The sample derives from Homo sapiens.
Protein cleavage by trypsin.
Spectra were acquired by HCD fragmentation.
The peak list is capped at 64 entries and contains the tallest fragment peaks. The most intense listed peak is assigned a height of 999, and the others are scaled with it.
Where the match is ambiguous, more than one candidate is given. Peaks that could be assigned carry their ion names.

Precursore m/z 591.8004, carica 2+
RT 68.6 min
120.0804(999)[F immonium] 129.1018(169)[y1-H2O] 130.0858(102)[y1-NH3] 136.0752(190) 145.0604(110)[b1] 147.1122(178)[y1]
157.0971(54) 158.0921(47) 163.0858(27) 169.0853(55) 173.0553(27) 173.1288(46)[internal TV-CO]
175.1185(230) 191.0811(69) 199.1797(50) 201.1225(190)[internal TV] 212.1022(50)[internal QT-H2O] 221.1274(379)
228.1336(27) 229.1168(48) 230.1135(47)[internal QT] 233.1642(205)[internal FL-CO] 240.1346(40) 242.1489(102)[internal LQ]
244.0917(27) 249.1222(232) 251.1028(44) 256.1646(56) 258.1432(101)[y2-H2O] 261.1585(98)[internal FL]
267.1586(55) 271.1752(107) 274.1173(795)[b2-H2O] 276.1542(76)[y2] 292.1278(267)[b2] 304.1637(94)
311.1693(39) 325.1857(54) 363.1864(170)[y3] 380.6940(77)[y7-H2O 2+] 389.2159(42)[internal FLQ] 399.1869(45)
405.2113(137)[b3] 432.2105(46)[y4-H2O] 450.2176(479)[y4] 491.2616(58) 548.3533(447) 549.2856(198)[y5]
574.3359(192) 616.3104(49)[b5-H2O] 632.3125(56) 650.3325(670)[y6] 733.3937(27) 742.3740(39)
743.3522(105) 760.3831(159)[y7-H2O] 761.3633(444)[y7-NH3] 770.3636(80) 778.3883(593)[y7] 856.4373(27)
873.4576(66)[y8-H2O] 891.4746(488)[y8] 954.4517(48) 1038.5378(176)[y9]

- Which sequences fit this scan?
  1) (+43.01)-TFLQTVSSEK (0.99)

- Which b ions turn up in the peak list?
  b1, b2 and b3.

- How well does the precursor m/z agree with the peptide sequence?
  The mass error is -5.6 ppm, as the calculated m/z is 591.8037.

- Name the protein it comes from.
  Large ribosomal subunit protein mL53 (MRPL53, Q96EL3), residues 32 to 41.